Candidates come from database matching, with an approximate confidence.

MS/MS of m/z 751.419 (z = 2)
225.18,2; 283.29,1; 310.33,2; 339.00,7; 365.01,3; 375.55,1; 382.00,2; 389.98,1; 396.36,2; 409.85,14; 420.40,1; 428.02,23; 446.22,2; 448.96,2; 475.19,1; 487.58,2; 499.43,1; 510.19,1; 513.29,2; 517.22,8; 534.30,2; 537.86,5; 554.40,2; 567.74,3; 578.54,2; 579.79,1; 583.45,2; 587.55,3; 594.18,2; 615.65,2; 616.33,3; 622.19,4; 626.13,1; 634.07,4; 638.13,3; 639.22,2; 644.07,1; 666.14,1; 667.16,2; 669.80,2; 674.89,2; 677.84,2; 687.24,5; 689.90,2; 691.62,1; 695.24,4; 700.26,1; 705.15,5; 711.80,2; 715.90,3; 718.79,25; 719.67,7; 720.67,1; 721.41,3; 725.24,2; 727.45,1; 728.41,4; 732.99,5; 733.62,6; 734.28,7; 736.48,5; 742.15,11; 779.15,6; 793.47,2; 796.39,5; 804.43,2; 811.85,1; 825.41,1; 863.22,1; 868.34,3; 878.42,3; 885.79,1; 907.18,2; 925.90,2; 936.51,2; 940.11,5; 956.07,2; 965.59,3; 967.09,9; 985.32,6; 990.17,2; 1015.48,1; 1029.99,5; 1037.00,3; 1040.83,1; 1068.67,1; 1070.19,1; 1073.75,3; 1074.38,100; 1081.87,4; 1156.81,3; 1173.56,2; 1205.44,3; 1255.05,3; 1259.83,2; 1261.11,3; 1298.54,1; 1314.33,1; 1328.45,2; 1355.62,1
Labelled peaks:
- y5, 517.22
- y6 +V, 616.33
- y7 +Y, 779.15
- y8 +V, 878.42
- y10 +PV, 1074.38
- y11 +V, 1173.56
- b5, 428.02
- b10, 985.32
- b5-H2O, 409.85
- b8-H2O, 705.15
- b9-H2O, 868.34
- a8, 695.24
- precursor-H2O^2, 742.15
Best hit: VAASVPVVYVPDTGK, probability 99%
Modified residues: none
Molecular formula: C69H112N16O21
Bonds covered: 6 of 14
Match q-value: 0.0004
Source protein: UDP-N-acetylmuramyl-tripeptide synthetase (murE, A0A2T5IMI4)
Position in protein: 75-89
Protein's organism: Trichococcus patagoniensis
Order not shown by the fragments: V1-S4, P6-V7, P11-K15

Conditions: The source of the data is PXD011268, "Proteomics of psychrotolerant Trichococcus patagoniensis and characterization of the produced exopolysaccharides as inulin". Sampled organism(s): Trichococcus patagoniensis. Recorded for this sample: strain: DSM 18806T; material: cells; treatment: growth at 30 °C; extract: French press lysate, in-gel tryptic digest; fraction: gel slice b. Digested with trypsin. Spectra were acquired by CID fragmentation; the instrument was LTQ Orbitrap. Fragments were measured at unit resolution, so match them within 0.5 m/z.